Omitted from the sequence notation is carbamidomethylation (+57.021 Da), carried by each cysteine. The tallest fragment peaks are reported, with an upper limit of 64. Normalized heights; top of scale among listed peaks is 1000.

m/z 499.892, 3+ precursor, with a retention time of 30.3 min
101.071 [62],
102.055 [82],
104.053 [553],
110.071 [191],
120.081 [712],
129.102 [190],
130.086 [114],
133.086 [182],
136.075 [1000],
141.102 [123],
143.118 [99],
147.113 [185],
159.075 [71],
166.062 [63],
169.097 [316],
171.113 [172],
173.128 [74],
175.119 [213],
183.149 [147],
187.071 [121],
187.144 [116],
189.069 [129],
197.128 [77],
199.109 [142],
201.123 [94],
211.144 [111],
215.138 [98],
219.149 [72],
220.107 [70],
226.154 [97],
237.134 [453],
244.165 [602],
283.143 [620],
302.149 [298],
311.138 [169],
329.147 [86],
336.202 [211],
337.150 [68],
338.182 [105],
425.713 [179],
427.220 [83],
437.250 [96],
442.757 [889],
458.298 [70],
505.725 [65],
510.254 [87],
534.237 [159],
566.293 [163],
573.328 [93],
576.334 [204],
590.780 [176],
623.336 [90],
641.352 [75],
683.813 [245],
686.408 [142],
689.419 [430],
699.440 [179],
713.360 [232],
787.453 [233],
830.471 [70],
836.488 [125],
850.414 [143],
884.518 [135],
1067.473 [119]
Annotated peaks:
| m/z | ion |
|---|---|
| 175.119 | y1 +R |
| 338.182 | y2 +Y |
| 437.250 | y3 +V |
| 566.293 | y4 +E |
| 713.360 | y5 +F |
| 850.414 | y6 +H |
| 425.713 | y6++ |
| 505.725 | y7++ +C |
| 1067.473 | y8 +G |
| 534.237 | y8++ |
| 590.780 | y9++ +L |
| 683.813 | y11++ +GE |
| 189.069 | b2 +MG |
| 102.055 | imm. E |
| 104.053 | imm. M |
| 110.071 | imm. H |
| 120.081 | imm. F |
| 136.075 | imm. Y |
Interpretation: MGELGCHFEVYR 99%
Modifications: only the fixed ones
Elemental formula: C65H96N18O19S2
Intensity explained: 36%
Neutral mass: 1496.654 Da
Residues whose order the peaks leave open: none

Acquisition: Sample species: Arabidopsis thaliana. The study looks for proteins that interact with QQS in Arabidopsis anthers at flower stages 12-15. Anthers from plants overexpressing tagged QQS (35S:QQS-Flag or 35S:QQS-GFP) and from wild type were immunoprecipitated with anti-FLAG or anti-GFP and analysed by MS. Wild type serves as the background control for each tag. Sample conditions: material: anthers; time: flower stage 12-15; genotype: wild type; extract: anti-FLAG immunoprecipitation. The peptides result from digestion with trypsin. MS instrument: LTQ | fragmentation: HCD.